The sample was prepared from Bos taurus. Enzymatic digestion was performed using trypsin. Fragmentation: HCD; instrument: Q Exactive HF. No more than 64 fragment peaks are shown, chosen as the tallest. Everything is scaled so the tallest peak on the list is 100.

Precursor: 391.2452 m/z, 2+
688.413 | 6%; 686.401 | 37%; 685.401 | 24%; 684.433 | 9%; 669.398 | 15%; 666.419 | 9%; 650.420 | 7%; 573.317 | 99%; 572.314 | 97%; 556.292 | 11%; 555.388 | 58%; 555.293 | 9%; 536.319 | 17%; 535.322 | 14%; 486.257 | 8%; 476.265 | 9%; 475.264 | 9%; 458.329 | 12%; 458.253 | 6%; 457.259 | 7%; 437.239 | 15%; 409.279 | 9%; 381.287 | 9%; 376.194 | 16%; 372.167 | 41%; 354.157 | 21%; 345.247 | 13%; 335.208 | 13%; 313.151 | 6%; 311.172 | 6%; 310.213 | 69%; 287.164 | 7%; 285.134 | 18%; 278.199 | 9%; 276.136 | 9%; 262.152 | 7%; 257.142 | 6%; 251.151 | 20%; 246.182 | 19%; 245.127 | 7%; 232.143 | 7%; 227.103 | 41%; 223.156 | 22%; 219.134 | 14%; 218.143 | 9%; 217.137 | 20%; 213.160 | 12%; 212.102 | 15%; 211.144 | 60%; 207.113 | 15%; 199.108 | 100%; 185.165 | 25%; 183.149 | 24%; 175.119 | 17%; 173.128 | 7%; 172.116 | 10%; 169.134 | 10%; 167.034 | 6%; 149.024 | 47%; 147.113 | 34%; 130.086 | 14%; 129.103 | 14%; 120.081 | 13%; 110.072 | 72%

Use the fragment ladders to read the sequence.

Converting the precursor at m/z 391.2452 (2+) to neutral mass gives 780.476 Da.

With water plus a proton (19.018) as the starting point, the y ladder from the C-terminus reads:
y1 147.113: +128.095 = K
y2 246.182: +99.069 = V
y3 345.247: +99.065 = V
y4 458.329: +113.082 = L/I
y5 555.388: +97.059 = P
y6 684.433: +129.045 = E
How far from the last y ion to MH+? 97.05 = P

Reading from the N-terminal end, the b series starts at a proton (1.007):
b2 227.103: +226.096 = a gap that fits E + P (order open)
b4 437.239: +210.136 = a gap that fits L/I + P (order open)
Final b -> MH+ less water: 326.23 = residues not identified by this step

The matching sequence is PEPLVVK, which has a calculated mass of 780.475 Da. The mass differences alone cannot distinguish L from I.

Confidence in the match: 0.99
Peak annotations: 147.113 (y1), 246.182 (y2), 345.247 (y3), 458.329 (y4), 555.388 (y5), 278.199 (y5 2+), 684.433 (y6), 227.103 (b2), 437.239 (b4), 129.103 (y1-H2O), 130.086 (y1-NH3), 666.419 (y6-H2O), 199.108 (a2), 310.213 (internal PLV), 409.279 (internal PLVV)